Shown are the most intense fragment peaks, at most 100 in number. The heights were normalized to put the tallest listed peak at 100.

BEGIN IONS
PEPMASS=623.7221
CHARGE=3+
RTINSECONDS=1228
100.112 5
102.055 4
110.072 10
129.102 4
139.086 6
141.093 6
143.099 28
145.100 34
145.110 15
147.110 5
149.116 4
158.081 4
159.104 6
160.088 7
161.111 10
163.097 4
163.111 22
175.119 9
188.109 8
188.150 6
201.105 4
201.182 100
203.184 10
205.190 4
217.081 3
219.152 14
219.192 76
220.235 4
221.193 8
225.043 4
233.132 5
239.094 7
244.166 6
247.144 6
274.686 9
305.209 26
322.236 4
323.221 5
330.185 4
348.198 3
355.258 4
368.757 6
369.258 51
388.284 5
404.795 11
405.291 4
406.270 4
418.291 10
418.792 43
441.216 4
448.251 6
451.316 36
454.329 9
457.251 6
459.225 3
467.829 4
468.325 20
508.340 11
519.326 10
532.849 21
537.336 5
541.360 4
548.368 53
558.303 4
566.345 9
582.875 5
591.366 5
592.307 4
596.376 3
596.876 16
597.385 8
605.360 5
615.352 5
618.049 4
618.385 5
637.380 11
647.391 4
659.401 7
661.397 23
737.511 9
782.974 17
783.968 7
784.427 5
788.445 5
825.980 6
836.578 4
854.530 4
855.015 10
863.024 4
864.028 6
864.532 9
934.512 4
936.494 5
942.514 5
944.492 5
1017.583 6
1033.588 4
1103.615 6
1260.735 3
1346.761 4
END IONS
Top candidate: [+304.2054]-K[+304.2054]VVEQEPK[+304.2054], 99%
Modifications: an iTRAQ 8-plex tag on the N-terminus, an iTRAQ 8-plex tag on K1 and an iTRAQ 8-plex tag on K8
Elemental formula: C63[13C]21H145N20[15N]3O23
Mass error: -2.9 ppm
Intensity explained: 32%
Bonds covered: 7 of 7
Taxon: Penaeus vannamei
Measured neutral mass: 1868.144 Da
Residues the ladder does not order: none
Matched peaks: E immonium = 102.055, y2^2+ = 274.686, tag ion = 305.209, b1^2+ = 369.258, b2^2+ = 418.792, y1 = 451.316, b3^2+ = 468.325, b4^2+ = 532.849, y2 = 548.368, b5^2+ = 596.876, p-NH3^3+ = 618.049, p-NH3^3+ 13C = 618.385, y3-H2O = 659.401, b6^2+ = 661.397, b1 = 737.511, y4-NH3 = 788.445, b2 = 836.578, y5 = 934.512, y6 = 1033.588

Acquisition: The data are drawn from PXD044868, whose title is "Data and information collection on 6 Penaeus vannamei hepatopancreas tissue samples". This sample is of Penaeus vannamei origin. Sample conditions: material: hepatopancreas; treatment: white spot syndrome virus infection; time: 12 h post infection. Digested with trypsin. MS/MS acquired on Q Exactive HF.